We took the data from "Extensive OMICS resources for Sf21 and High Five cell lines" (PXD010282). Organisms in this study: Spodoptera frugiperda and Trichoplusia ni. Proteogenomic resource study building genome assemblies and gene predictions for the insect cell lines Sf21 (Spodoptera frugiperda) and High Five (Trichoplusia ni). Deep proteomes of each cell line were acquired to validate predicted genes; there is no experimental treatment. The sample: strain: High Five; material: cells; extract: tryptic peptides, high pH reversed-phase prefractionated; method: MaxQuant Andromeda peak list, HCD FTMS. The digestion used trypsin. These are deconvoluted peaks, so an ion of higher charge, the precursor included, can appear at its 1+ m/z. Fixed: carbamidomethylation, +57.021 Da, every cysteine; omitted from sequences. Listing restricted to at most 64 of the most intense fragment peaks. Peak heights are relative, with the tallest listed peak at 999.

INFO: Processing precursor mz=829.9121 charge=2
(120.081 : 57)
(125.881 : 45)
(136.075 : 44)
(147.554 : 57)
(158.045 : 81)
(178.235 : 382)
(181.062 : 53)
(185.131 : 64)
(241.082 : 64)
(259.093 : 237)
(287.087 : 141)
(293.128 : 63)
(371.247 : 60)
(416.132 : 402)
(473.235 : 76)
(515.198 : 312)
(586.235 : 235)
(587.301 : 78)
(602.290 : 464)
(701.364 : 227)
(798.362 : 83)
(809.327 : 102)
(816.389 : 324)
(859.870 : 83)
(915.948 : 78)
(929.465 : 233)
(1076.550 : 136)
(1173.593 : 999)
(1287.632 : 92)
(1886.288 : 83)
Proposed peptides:
1. GAVGSNPFLDVPDQSR: high
Modified residues: none
Molecular formula: C71H111N21O25
Intensity explained: 50%
Bonds covered: 7 of 15
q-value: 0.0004
Protein: PH and SEC7 domain-containing protein 1 (LOC113500805, A0A7E5WA32)
Position in protein: 740-755
Species: Trichoplusia ni
Observed mass: 1657.810 Da
Residues the ladder does not order: G1-S5, P12-R16
Peaks accounted for:
602.290 → y5
701.364 → y6
816.389 → y7
929.465 → y8
1076.550 → y9
1173.593 → y10
587.301 → y10^2
1287.632 → y11
798.362 → y7-H2O
120.081 → immonium F